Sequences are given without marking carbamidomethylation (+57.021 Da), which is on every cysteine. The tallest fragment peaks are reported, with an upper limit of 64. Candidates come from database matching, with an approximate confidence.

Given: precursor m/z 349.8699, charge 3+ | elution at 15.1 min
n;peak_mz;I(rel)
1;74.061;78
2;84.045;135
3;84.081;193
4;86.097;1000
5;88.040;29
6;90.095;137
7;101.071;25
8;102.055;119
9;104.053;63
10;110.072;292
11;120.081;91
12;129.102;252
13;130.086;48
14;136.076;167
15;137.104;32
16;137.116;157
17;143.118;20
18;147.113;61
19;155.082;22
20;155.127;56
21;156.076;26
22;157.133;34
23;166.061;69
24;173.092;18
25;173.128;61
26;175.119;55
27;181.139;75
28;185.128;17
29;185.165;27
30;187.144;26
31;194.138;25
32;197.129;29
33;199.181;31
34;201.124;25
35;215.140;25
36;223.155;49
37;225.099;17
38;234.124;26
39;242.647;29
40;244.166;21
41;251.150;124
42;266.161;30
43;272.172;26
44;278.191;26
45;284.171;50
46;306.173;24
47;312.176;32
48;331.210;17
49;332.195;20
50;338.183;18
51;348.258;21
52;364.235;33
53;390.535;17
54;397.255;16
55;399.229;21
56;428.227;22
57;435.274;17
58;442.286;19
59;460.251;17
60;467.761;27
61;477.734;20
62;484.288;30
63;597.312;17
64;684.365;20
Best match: IHLAQ[+0.9840]SLHK, 99%
Modified residues: deamidation on Q5 | Molecular formula: C47H78N14O13 | Explained intensity: 59% | Order not fixed by the main ion series: none
Labelled peaks: 147.11 y1; 74.06 y1++; 284.17 y2; 397.26 y3; 484.29 y4; 242.65 y4++; 684.37 y6; 399.23 y7++; 467.76 y8++; 312.18 y8+++; 251.15 b2; 364.24 b3; 435.27 b4; 129.10 y1-H2O; 130.09 y1-NH3; 266.16 y2-H2O; 223.16 a2; 157.13 internal-LA-CO; 173.13 internal-SL-CO; 185.13 internal-LA; 201.12 internal-SL; 338.18 internal-SLH; 84.08 K-NH3 immonium; 86.10 L/I immonium; 110.07 H immonium

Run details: Derived from Homo sapiens. SILAC-labelled cell lysates combined, equilibrated in a series of chemical denaturant (guanidine) concentrations, methionine oxidation with hydrogen peroxide (SPROX), quenching, tryptic digestion, LC-MS/MS on a Q Exactive. Experimental condition: material: cell lysate; treatment: SPROX oxidation in chemical denaturant. Enzyme used for proteolysis: trypsin. These are HCD spectra.